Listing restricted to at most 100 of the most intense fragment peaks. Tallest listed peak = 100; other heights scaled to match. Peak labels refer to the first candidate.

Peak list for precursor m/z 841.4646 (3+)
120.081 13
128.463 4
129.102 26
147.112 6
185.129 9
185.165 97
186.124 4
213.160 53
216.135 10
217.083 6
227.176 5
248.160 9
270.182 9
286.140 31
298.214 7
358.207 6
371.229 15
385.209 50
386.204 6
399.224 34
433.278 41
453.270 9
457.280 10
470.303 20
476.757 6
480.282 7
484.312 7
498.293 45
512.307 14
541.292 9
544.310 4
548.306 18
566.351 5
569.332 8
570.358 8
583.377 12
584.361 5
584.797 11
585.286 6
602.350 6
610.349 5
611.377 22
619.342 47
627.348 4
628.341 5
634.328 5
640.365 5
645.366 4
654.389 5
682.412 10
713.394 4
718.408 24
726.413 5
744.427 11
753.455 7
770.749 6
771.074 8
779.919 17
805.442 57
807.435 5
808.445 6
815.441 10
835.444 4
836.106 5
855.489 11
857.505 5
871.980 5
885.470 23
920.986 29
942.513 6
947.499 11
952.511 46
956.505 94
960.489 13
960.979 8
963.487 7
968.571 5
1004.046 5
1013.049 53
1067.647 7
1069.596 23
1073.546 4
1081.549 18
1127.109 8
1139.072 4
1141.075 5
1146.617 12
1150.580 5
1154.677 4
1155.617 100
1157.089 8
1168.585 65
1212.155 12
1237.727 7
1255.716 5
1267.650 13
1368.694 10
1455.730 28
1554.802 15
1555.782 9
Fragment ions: 147.112 y1 +K, 248.160 y2 +T, 433.278 y4 +GK, 548.306 y5 +D, 619.342 y6 +A, 718.408 y7 +V, 805.442 y8 +S, 952.511 y9 +F, 476.757 y9^2+, 1081.549 y10 +E, 1168.585 y11 +S, 584.797 y11^2+, 1267.650 y12 +V, 634.328 y12^2+, 1368.694 y13 +T, 1455.730 y14 +S, 1554.802 y15 +V, 885.470 y17^2+ +SK, 920.986 y18^2+ +A, 956.505 y19^2+ +A, 1013.049 y20^2+ +I, 1069.596 y21^2+ +L, 1127.109 y22^2+ +D, 1155.617 y23^2+ +G, 770.749 y23^3+, 1212.155 y24^2+ +L, 808.445 y24^3+, 213.160 b2 +VL, 270.182 b3 +G, 385.209 b4 +D, 498.293 b5 +L, 611.377 b6 +I, 682.412 b7 +A, 753.455 b8 +A, 968.571 b10 +SK, 1067.647 b11 +V, 1154.677 b12 +S, 1255.716 b13 +T, 129.102 y1-H2O, 1150.580 y11-H2O, 947.499 y19-H2O^2+, 1004.046 y20-H2O^2+, 1146.617 y23-H2O^2+, 480.282 b5-H2O, 569.332 b12-NH3^2+, 1237.727 b13-H2O, 185.165 a2, 185.129 IA internal, 186.124 GK internal, 216.135 SK internal, 217.083 SE internal, 227.176 LI internal, 286.140 LGD internal, 298.214 LIA internal, 358.207 AASK internal, 399.224 LGDL internal, 120.081 imm. F
Suggested sequence: VLGDLIAASKVSTVSEFSVADGKTK
Estimated probability: 0.99
Lower-ranked matches: none
Molecular formula: C111H188N28O38
Monoisotopic mass: 2521.3639 Da
Share of listed intensity explained: 80%
Backbone bonds with an ion: 22 of 24
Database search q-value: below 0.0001
From protein: Large ribosomal subunit protein uL4 (rplD, B2UMT9)
Position in protein: 108-132
Organism: Akkermansia muciniphila

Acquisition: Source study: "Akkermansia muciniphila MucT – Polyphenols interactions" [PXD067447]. Sample source (organism): Akkermansia muciniphila ATCC BAA-835. Recorded for this sample: strain: MucT (ATCC BAA-835); material: cells; medium: basal medium; treatment: vehicle control; time: 21 h. Enzyme used for proteolysis: trypsin. The fragmentation method was HCD, and the measurements were made on Orbitrap Exploris 480.